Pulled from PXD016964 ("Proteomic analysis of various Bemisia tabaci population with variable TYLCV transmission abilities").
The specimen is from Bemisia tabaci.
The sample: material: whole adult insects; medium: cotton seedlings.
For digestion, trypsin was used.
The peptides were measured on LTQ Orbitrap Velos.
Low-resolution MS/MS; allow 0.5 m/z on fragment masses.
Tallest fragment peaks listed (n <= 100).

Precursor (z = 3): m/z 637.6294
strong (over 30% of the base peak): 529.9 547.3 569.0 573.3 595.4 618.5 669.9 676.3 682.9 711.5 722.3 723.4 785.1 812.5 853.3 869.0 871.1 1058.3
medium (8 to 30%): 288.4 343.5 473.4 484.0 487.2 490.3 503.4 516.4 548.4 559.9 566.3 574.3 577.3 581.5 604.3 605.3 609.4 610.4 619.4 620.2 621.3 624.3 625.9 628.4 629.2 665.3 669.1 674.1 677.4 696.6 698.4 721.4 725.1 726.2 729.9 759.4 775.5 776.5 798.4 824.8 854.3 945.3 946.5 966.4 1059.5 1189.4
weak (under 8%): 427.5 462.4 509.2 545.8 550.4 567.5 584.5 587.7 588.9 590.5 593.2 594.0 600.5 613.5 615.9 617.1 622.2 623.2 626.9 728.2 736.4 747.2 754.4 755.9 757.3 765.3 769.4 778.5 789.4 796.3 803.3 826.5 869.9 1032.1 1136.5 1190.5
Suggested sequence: VAFGSPAEGELMC[Methylthio]GDIIR (confidence 0.99)
PTMs: methylthio (MMTS) blocking on C13 | Chemical formula: C81H131N21O26S3 | Theoretical neutral mass: 1909.8736 Da | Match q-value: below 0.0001 | Source protein: PDZ domain-containing protein (BEMITA_LOCUS12184, A0A9P0AKM1) | Protein positions: 44-61 | Protein's organism: Bemisia tabaci | Precursor neutral mass: 1909.866 Da | Stretches of unproven order: V1-A2, F3-E8, G9-E10
Annotation:
722.3	y6
869.0	b17++
573.3	y5
595.4	b12++
812.5	b16++
871.1	y16++
529.9	b11++
853.3	y7
723.4	y6 13C
1058.3	b11
669.9	b13++
945.3	b10
1059.5	b11 13C
854.3	y7 13C
574.3	y5 13C
946.5	b10 13C
1189.4	b12
698.4	b14++
966.4	y8
759.4	b8
473.4	b10++
1190.5	b12 13C
755.9	b15++
803.3	b16-H2O++